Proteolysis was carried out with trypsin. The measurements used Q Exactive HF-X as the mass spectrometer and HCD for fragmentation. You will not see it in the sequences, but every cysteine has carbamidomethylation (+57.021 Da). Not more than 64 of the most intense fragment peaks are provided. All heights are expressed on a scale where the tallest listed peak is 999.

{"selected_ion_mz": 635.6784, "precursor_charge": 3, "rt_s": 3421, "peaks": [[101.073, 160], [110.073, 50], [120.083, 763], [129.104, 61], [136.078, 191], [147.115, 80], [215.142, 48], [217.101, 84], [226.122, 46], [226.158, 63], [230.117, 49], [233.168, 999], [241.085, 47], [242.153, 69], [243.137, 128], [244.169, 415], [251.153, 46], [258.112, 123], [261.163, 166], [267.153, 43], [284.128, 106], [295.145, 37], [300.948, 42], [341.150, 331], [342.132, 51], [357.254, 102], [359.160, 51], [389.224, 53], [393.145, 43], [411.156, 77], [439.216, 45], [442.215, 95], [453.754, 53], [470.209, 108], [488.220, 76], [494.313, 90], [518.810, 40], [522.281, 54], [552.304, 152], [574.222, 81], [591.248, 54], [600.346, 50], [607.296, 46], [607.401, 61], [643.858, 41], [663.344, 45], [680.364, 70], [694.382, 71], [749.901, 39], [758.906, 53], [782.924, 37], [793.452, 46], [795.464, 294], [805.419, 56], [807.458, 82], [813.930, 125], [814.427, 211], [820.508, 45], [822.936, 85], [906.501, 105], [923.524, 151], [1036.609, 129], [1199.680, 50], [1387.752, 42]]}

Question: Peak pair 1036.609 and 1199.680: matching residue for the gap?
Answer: Subtraction gives 163.071, which matches the residue mass of tyrosine (Y) (163.063).

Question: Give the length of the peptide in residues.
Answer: 16 residues.

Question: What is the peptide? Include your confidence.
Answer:
- FIQETSYLQGMLHLPK: very high, 99%

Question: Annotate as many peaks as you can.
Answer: 147.115 y1, 244.169 y2, 357.254 y3, 494.313 y4, 607.401 y5, 795.464 y7, 923.524 y8, 1036.609 y9, 518.810 y9++, 1199.680 y10, 600.346 y10++, 643.858 y11++, 1387.752 y12, 694.382 y12++, 758.906 y13++, 822.936 y14++, 261.163 b2, 389.224 b3, 129.104 y1-H2O, 226.158 y2-H2O, 906.501 y8-NH3, 453.754 y8-NH3++, 749.901 y13-H2O++, 813.930 y14-H2O++, 814.427 y14-NH3++, 233.168 a2, 230.117 int QE-CO, 242.153 int IQ, 251.153 int LH, 258.112 int QE, 341.150 int QET-H2O, 359.160 int QET, 439.216 int GMLH, 101.073 imm(Q), 110.073 imm(H), 120.083 imm(F), 136.078 imm(Y)